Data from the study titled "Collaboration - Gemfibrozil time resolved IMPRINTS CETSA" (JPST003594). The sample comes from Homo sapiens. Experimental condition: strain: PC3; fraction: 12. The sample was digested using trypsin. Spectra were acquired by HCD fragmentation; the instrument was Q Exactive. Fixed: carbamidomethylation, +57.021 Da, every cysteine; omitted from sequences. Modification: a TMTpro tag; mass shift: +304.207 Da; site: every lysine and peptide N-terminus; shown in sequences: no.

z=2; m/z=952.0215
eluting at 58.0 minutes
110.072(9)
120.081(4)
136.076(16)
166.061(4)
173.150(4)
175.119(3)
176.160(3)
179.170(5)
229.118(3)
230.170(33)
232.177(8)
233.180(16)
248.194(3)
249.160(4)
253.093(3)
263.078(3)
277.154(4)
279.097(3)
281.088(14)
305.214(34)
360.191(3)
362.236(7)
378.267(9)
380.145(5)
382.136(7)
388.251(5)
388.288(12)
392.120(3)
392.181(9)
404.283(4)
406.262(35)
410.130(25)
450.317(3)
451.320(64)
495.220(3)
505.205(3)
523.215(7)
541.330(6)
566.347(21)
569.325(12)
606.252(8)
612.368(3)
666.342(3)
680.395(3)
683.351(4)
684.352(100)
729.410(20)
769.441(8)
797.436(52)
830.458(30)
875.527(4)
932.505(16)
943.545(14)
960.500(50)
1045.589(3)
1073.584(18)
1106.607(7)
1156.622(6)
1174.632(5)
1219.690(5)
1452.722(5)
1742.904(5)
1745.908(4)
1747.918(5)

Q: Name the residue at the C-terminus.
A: Lysine, i.e. K.

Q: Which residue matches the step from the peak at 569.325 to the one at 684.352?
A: The difference is 115.027, which corresponds to aspartate (D), residue mass 115.027.

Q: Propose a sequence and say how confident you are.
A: TYDLYITYDK
Confidence in the match: very high

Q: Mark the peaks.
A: {"684.35": "b3+", "451.32": "y1+", "797.44": "b4+", "960.50": "b5+", "406.26": "b1+", "305.21": "tag ion", "830.46": "y4+", "566.35": "y2+", "729.41": "y3+", "1073.58": "b6+", "136.08": "imm(Y)", "932.51": "a5+", "943.55": "y5+", "569.33": "b2+", "392.18": "YDL internal", "378.27": "a1+", "769.44": "a4+", "1106.61": "y6+", "1156.62": "b7-H2O+", "541.33": "a2+", "1174.63": "b7+", "1219.69": "y7+", "380.15": "TYD internal", "1452.72": "b9+", "277.15": "LY internal", "249.16": "LY-CO internal", "279.10": "YD internal", "1045.59": "a6+", "229.12": "DL internal", "666.34": "b3-H2O+"}

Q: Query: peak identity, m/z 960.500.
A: Ion b5+ is the peak at m/z 960.500: the first 5 residues (TYDLY), charge 1+.

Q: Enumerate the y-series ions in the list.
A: y1, y2, y3, y4, y5, y6 and y7.

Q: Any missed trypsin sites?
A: None were missed.

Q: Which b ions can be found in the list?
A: b1, b2, b3, b4, b5, b6, b7 and b9.